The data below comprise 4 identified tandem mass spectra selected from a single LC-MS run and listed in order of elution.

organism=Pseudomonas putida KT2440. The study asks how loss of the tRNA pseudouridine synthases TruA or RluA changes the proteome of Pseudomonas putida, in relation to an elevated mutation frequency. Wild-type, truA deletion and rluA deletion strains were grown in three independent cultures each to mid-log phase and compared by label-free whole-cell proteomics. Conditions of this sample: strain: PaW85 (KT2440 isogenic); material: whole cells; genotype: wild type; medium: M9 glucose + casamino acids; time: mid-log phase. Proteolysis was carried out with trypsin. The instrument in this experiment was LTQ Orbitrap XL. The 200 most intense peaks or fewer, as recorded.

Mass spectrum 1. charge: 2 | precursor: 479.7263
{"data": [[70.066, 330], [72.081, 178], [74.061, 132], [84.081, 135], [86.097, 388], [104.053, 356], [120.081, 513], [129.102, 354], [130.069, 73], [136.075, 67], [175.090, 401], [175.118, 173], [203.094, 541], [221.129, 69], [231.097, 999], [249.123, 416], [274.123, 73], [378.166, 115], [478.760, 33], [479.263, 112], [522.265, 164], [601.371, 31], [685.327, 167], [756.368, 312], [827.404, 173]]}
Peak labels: imm(M) 104.053, imm(F) 120.081, imm(Y) 136.075, a2 175.090, y1 175.118, b3 274.123, y4 522.265, y5 685.327, y6 756.368, y7 827.404
What it could be:
1. MAAYFAER	confident, 99%
Modifications: none | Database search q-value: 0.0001

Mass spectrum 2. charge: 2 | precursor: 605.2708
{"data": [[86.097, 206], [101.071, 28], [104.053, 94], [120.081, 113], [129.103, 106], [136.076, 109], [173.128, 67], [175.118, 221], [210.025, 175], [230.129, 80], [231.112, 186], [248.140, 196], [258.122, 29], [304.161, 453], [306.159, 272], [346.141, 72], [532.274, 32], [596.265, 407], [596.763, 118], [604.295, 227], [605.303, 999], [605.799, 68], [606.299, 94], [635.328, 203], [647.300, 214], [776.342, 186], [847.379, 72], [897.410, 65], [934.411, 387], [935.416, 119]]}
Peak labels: imm(L/I) 86.097, a1 101.071, imm(F) 120.081, y1 175.118, a2 248.140, b2-H2O 258.122, y2 304.161, b3-NH3 346.141, y4 532.274, precursor-H2O^2 596.265, precursor-H2O^2 iso1 596.763, y5 647.300, y6 776.342, y7 847.379, y8 934.411, y8 iso1 935.416
What it could be:
1. QFSAEDLDER	confident, 99%
Modifications: none | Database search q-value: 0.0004

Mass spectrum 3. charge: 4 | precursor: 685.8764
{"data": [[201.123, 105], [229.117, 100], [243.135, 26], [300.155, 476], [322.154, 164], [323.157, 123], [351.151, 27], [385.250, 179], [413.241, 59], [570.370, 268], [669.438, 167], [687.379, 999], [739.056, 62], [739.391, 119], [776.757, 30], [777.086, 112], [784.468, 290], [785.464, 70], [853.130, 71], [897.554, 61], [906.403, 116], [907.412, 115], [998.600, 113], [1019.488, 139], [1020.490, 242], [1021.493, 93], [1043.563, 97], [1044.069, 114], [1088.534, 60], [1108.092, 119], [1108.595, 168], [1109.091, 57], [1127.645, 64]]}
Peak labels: int(DL-CO) 201.123, int(DL) 229.117, int(LE) 243.135, b3 300.155, y3 385.250, b4 413.241, y5 570.370, y6 669.438, y20^3 739.056, y20^3 iso1 739.391, y21^3 776.757, y7 784.468, y8 897.554, y9 998.600, y19^2 1043.563, y19^2 iso1 1044.069, y20^2 1108.092, y20^2 iso1 1108.595, y20^2 iso2 1109.091, y10 1127.645
What it could be:
1. IADLLEADADRFAVLETLDVGKPIR	probable, 90%
Modifications: none | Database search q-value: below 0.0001

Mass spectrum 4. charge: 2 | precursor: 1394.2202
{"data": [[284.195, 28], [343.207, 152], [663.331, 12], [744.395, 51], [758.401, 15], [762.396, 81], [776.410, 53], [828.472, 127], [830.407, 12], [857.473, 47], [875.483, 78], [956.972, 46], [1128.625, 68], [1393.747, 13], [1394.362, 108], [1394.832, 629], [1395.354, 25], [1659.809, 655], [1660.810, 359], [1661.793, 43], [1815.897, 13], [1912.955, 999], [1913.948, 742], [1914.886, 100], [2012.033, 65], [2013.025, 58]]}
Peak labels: b3 284.195, y3 343.207, b7-H2O 758.401, b7 776.410, y7 828.472, y16^2 830.407, b8-H2O 857.473, b8 875.483, y19^2 956.972, b11 1128.625, y16 1659.809, y16 iso1 1660.810, y18 1815.897, y19 1912.955, y19 iso1 1913.948, y20 2012.033, y20 iso1 2013.025
What it could be:
1. GILLDTYVPGVPGGTGEAFDWSLVPAR	probable, 90%
Modifications: none | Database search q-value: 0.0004